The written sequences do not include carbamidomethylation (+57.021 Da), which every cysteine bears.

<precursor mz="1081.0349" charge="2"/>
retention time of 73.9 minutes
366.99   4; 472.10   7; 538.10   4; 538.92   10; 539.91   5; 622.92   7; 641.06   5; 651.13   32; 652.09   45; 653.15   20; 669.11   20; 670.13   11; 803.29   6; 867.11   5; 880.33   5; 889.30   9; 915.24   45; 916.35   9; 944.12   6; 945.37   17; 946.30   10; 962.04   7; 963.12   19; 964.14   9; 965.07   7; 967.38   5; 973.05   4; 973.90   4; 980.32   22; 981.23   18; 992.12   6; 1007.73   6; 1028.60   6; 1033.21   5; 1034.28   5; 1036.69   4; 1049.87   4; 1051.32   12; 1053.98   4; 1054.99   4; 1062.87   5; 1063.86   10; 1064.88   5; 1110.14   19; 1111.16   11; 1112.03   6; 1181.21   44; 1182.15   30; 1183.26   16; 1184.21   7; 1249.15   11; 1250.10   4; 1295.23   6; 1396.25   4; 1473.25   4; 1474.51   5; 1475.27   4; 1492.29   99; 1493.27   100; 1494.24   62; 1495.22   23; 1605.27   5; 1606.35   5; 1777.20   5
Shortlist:
* EAALGNIPTIAFCDTDSPLR, very high
Calculated mass: 2160.0521 Da
Error: +1.4 ppm
Observed mass: 2160.055 Da
What each peak is: 1493.27 = y13 iso1; 1492.29 = y13; 652.09 = b7-NH3; 1181.21 = y10; 651.13 = b7-H2O; 1182.15 = y10 iso1; 980.32 = b10; 653.15 = b7-NH3 iso1; 669.11 = b7; 963.12 = y8; 1110.14 = y9; 945.37 = y17^2+; 1051.32 = b11; 1111.16 = y9 iso1; 538.92 = b6-NH3; 889.30 = y16^2+; 964.14 = y8 iso1; 472.10 = y4; 867.11 = b9; 1034.28 = b11-NH3; 1033.21 = b11-H2O; 1474.51 = y13-H2O; 539.91 = b6-NH3 iso1; 641.06 = a7; 538.10 = b6-H2O

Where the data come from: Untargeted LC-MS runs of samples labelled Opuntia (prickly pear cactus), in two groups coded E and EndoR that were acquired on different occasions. Digest: trypsin. Ion dissociation was performed by CID. Expect fragment mass errors of up to 0.5 m/z.